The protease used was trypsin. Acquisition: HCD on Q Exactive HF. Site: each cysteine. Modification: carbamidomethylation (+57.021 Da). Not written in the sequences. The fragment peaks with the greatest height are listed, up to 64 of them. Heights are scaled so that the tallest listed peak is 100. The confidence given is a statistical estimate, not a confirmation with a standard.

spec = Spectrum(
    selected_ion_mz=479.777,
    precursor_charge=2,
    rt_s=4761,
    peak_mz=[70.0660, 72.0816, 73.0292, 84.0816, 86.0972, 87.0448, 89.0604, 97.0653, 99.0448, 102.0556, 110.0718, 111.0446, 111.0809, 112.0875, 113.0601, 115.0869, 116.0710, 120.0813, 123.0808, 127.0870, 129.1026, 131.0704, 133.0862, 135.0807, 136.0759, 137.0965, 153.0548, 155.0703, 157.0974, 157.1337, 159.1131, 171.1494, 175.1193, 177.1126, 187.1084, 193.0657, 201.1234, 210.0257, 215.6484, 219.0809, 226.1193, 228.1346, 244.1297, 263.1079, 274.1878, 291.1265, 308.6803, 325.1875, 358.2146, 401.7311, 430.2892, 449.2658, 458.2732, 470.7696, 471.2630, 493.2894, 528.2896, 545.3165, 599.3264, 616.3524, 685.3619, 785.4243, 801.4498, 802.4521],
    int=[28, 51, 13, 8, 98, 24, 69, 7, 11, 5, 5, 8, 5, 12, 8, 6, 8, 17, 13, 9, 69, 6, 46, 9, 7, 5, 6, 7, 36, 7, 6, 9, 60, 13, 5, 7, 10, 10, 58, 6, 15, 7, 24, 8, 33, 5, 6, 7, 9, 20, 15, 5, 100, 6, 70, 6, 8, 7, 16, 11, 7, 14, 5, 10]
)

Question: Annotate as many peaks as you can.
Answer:
- imm V, 72.0816
- imm L/I, 86.0972
- imm R-NH3, 112.0875
- a1, 129.1026
- b1, 157.0974
- internal-SV-CO, 159.1131
- y1, 175.1193
- internal-SV, 187.1084
- b2-H2O, 226.1193
- b2, 244.1297
- y5^2, 308.6803
- b3-H2O, 325.1875
- y6^2, 358.2146
- y7^2, 401.7311
- y3, 430.2892
- p-H2O^2, 470.7696
- p-NH3^2, 471.2630
- y4-NH3, 528.2896
- y4, 545.3165
- y5-NH3, 599.3264
- y5, 616.3524
- y7-NH3, 785.4243
- y7, 802.4521

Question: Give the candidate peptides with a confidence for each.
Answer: [Carbamyl]-LSVADVRR
Probability: 85%
Alternative assignments: [Carbamyl]-LSVADRVR (confidence 5%)
The order of two neighbouring residues is in doubt.

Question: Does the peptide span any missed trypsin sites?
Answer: It contains 1, located after R7.

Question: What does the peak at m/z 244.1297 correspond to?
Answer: m/z 244.1297 represents b2, namely the first 2 residues (LS), charge 1+.